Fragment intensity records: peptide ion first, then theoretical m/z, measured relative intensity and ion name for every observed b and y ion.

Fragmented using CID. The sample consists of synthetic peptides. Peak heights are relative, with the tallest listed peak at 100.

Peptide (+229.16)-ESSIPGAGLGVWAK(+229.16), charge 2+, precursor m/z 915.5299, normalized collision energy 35
359.213 5 b1
376.276 7 y1
446.245 6 b2
447.313 8 y2
515.816 10 y8²⁺
533.277 35 b3
592.853 4 y10²⁺
633.392 15 y3
646.361 51 b4
732.461 3 y4
743.414 2 b5
789.482 10 y5
800.435 3 b6
871.472 7 b7
902.566 2 y6
928.494 2 b8
959.588 10 y7
1030.625 3 y8
1041.578 5 b9
1087.646 4 y9
1098.599 3 b10
1184.699 100 y10
1197.668 7 b11
1297.783 4 y11
1383.747 5 b12
1384.815 5 y12
1454.784 4 b13
1471.847 5 y13

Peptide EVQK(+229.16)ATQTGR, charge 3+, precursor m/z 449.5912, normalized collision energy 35
175.119 22 y1
232.140 11 y2
281.651 11 y5²⁺
333.188 33 y3
357.177 67 b3
393.240 56 b5²⁺
461.247 78 y4
495.798 56 y7²⁺
507.793 11 b7²⁺
559.828 78 y8²⁺
562.294 100 y5
586.827 11 b9²⁺
633.331 44 y6

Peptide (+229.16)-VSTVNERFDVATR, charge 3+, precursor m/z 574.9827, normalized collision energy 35
175.119 4 y1
276.167 1 y2
329.239 5 b1
347.204 4 y3
416.271 2 b2
432.738 11 y7²⁺
446.272 45 y4
497.259 2 y8²⁺
508.290 11 b7²⁺
517.318 9 b3
554.281 13 y9²⁺
561.299 10 y5
603.815 5 y10²⁺
616.387 10 b4
639.338 100 b9²⁺
654.339 2 y11²⁺
688.872 15 b10²⁺
697.855 14 y12²⁺
708.367 12 y6
724.391 28 b11²⁺
730.430 5 b5
774.915 25 b12²⁺
859.472 8 b6

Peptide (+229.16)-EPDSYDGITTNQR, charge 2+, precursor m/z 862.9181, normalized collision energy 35
359.213 33 b1
417.220 11 y3
518.268 2 y4
571.292 53 b3
577.775 2 y10²⁺
619.316 5 y5
658.325 5 b4
683.815 4 y12²⁺
789.421 100 y7
821.388 12 b5
904.448 5 y8
936.415 81 b6
993.436 7 b7
1067.512 4 y9
1106.520 9 b8
1154.544 49 y10
1207.568 4 b9
1308.616 2 b10
1366.623 39 y12
1550.717 4 b12

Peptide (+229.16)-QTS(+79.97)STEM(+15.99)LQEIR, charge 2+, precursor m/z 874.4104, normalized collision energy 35
288.203 30 y2
358.229 29 b1
403.215 8 y6²⁺
417.246 24 y3
459.276 16 b2
518.261 7 y8²⁺
545.304 24 y4
561.777 97 y9²⁺
626.275 8 b3
645.276 19 y10²⁺
658.388 28 y5
695.800 12 y11²⁺
713.307 34 b4
805.424 59 y6
814.355 7 b5
934.466 17 y7
943.397 36 b6
1035.514 17 y8
1090.432 25 b7
1122.546 100 y9
1203.517 16 b8
1289.544 10 y10
1331.575 16 b9
1390.592 4 y11
1460.618 26 b10
1573.702 23 b11

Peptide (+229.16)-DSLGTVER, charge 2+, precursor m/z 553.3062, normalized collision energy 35
175.119 41 y1
252.642 1 y4²⁺
304.162 4 y2
345.197 61 b1
403.230 5 y3
432.229 23 b2
504.278 5 y4
561.299 15 y5
602.335 24 b4
674.383 19 y6
703.382 64 b5
761.415 83 y7
802.451 54 b6
931.493 100 b7

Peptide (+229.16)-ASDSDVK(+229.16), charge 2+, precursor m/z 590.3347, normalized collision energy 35
301.207 8 b1
376.276 16 y1
388.239 5 b2
475.344 100 y2
503.266 64 b3
677.403 56 y4
705.325 88 b5
792.430 6 y5
804.394 7 b6
879.462 13 y6

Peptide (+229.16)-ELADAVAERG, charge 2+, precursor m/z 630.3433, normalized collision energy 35
232.140 6 y2
359.213 17 b1
361.183 1 y3
432.220 3 y4
472.297 11 b2
531.289 5 y5
543.334 11 b3
592.827 27 b9²⁺
602.326 100 y6
658.361 92 b4
717.353 8 y7
729.398 25 b5
788.390 31 y8
828.466 24 b6
899.504 13 b7
901.474 18 y9
1028.546 11 b8

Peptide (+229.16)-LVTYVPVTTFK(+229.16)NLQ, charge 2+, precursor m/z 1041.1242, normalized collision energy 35
343.254 15 b1
442.323 25 b2
543.370 31 b3
688.411 24 y10²⁺
706.434 38 b4
769.943 2 y11²⁺
805.502 1 b5
820.466 1 y12²⁺
854.526 15 b11²⁺
878.530 2 y5
902.555 9 b6
911.548 1 b12²⁺
968.090 4 b13²⁺
1001.623 3 b7
1080.625 1 y7
1179.693 16 y8
1276.746 2 y9
1375.815 100 y10
1538.878 17 y11
1639.926 22 y12
1738.994 12 y13

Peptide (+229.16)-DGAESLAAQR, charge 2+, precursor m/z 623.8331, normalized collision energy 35
345.197 77 b1
374.215 2 y3
402.219 4 b2
445.252 3 y4
473.256 3 b3
558.336 2 y5
602.298 12 b4
645.368 14 y6
689.330 7 b5
774.410 4 y7
802.414 8 b6
845.448 2 y8
873.452 13 b7
902.469 100 y9
944.489 9 b8
1072.547 7 b9

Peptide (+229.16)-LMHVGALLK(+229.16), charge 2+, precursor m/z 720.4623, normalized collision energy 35
343.254 41 b1
376.276 50 y1
384.225 2 b5²⁺
415.289 1 y6²⁺
419.744 4 b6²⁺
474.295 45 b2
476.286 6 b7²⁺
483.819 5 y7²⁺
489.360 34 y2
532.828 4 b8²⁺
549.339 6 y8²⁺
602.444 30 y3
611.354 79 b3
673.481 19 y4
710.422 61 b4
730.502 100 y5
767.444 15 b5
829.571 55 y6
838.481 26 b6
951.565 25 b7
966.630 56 y7
1064.649 31 b8
1097.670 34 y8

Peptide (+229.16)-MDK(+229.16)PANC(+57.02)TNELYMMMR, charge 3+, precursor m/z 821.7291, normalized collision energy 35
306.159 2 y2
361.211 5 b1
417.251 13 b3²⁺
437.200 2 y3
465.778 3 b4²⁺
476.238 50 b2
487.219 6 y7²⁺
501.296 11 b5²⁺
558.318 15 b6²⁺
568.240 8 y4
594.764 1 y9²⁺
638.333 10 b7²⁺
674.779 4 y10²⁺
688.857 6 b8²⁺
731.304 19 y5
745.878 25 b9²⁺
767.319 3 y12²⁺
810.400 32 b10²⁺
833.496 6 b3
844.388 24 y6
866.942 39 b11²⁺
930.548 3 b4
948.473 44 b12²⁺
973.430 9 y7
994.475 100 y14²⁺
1001.585 5 b5
1013.994 36 b13²⁺
1051.988 17 y15²⁺
1079.514 13 b14²⁺
1087.473 12 y8
1115.628 3 b6
1145.034 17 b15²⁺
1188.521 8 y9
1348.552 7 y10
1462.595 4 y11
1533.632 3 y12
1630.684 9 y13

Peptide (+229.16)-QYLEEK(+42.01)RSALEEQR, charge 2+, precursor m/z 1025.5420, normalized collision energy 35
303.178 23 y2
358.229 28 b1
416.712 2 y7²⁺
432.220 26 y3
494.762 3 y8²⁺
521.292 36 b2
561.263 8 y4
579.815 7 y9²⁺
609.838 9 b7²⁺
634.376 49 b3
644.336 21 y10²⁺
653.354 5 b8²⁺
674.347 11 y5
688.872 10 b9²⁺
708.857 15 y11²⁺
745.384 33 y6
763.419 97 b4
765.400 10 y12²⁺
809.936 40 b11²⁺
832.416 64 y7
846.931 14 y13²⁺
874.457 48 b12²⁺
892.461 88 b5
938.486 100 b13²⁺
988.517 10 y8
1062.567 21 b6
1158.623 58 y9
1218.668 27 b7
1287.665 37 y10
1305.700 8 b8
1376.737 10 b9
1416.708 8 y11
1489.821 13 b10
1529.792 4 y12
1618.864 51 b11
1692.855 13 y13
1747.906 81 b12
1875.965 33 b13

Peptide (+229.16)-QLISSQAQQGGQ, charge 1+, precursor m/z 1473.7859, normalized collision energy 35
471.313 28 b2
584.397 57 b3
588.274 1 y6
671.429 35 b4
758.461 19 b5
886.520 73 b6
890.396 3 y9
957.557 76 b7
1003.480 2 y10
1085.615 95 b8
1116.564 3 y11
1213.674 100 b9
1270.695 35 b10
1327.717 61 b11